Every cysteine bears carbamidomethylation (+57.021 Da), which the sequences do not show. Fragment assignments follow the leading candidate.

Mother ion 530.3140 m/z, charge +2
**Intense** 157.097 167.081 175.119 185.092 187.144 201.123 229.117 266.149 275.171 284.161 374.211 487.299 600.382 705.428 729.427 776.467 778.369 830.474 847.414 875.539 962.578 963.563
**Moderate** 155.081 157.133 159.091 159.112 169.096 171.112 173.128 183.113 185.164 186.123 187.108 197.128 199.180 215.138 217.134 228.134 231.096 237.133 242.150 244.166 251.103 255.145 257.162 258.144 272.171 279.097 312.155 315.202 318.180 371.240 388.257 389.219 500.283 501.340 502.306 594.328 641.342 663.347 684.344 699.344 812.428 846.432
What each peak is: y9 = 962.578; y7 = 776.467; b2 = 185.092; a2 = 157.097; b2-18 = 167.081; y6 = 705.428; y8 = 875.539; b3-18 = 266.149; b3 = 284.161; y2 = 275.171; y2-17 = 258.144; internal GFL = 318.180; y3 = 388.257; y2-18 = 257.162; internal VAG = 228.134; internal AGFL = 389.219; y4 = 501.340; internal FLLQ = 502.306
Rank 1: PSVAGFLLQK
Assignment confidence: almost certain
Modifications: none; Matched intensity: 41%; Cleavages seen: 7 of 9; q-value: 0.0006; Order taken from the database: G5-F6, Q9-K10

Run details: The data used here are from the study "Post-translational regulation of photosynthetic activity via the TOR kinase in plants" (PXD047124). Sample source (organism): Nicotiana benthamiana. Digestion of the proteins employed trypsin. Mass spectrometer Q Exactive, fragmentation HCD.